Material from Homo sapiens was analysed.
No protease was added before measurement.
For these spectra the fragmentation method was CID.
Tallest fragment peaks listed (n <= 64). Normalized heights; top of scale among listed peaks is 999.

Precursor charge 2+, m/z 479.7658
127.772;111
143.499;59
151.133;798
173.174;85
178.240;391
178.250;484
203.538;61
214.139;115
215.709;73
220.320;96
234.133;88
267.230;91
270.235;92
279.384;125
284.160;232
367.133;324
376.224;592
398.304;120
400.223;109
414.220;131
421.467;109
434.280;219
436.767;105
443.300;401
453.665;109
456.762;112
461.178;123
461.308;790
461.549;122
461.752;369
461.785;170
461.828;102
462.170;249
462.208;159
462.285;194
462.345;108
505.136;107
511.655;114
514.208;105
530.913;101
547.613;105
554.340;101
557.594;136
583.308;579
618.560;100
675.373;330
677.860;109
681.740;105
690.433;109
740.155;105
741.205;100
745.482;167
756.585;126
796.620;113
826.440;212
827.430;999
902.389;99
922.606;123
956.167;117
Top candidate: SPVPTTPFL
Estimated confidence: 0.80
Peak labels:
127.772;111 ?
143.499;59 ?
151.133;798 ?
173.174;85 ?
178.240;391 ?
178.250;484 ?
203.538;61 ?
214.139;115 ?
215.709;73 ?
220.320;96 ?
234.133;88 ?
267.230;91 ?
270.235;92 ?
279.384;125 ?
284.160;232 b3
367.133;324 ?
376.224;592 y3
398.304;120 ?
400.223;109 ?
414.220;131 ?
421.467;109 ?
434.280;219 ?
436.767;105 ?
443.300;401 ?
453.665;109 ?
456.762;112 ?
461.178;123 ?
461.308;790 ?
461.549;122 ?
461.752;369 ?
461.785;170 ?
461.828;102 ?
462.170;249 ?
462.208;159 ?
462.285;194 ?
462.345;108 ?
505.136;107 ?
511.655;114 ?
514.208;105 ?
530.913;101 ?
547.613;105 ?
554.340;101 ?
557.594;136 ?
583.308;579 b6
618.560;100 ?
675.373;330 y6
677.860;109 ?
681.740;105 ?
690.433;109 ?
740.155;105 ?
741.205;100 ?
745.482;167 ?
756.585;126 ?
796.620;113 ?
826.440;212 ?
827.430;999 b8
902.389;99 ?
922.606;123 ?
956.167;117 ?